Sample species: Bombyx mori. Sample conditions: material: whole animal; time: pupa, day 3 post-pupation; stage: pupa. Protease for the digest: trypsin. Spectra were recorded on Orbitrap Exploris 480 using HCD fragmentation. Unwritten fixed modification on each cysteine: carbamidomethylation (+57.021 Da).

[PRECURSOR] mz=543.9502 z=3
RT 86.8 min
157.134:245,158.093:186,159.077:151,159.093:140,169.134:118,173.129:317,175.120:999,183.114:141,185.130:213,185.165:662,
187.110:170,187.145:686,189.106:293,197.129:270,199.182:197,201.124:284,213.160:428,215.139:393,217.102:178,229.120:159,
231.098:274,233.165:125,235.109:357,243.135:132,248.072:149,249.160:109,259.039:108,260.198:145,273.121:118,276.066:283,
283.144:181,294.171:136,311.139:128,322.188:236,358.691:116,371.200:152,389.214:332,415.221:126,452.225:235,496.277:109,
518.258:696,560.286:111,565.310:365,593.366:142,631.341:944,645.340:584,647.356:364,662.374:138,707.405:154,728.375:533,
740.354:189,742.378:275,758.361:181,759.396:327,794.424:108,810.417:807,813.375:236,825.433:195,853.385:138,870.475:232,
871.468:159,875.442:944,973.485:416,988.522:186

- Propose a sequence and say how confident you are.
    LATEVEDLQLEVDR | 0.99

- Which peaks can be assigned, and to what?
  y1 (175.120), y3 (389.214), y4 (518.258), y5 (631.341), y6 (759.396), b2 (185.130), b4 (415.221), b7 (758.361), y1-NH3 (158.093), y2-NH3 (273.121), y3-H2O (371.200), y6-NH3 (742.378), b5-H2O (496.277), b7-H2O (740.354), a2 (157.134)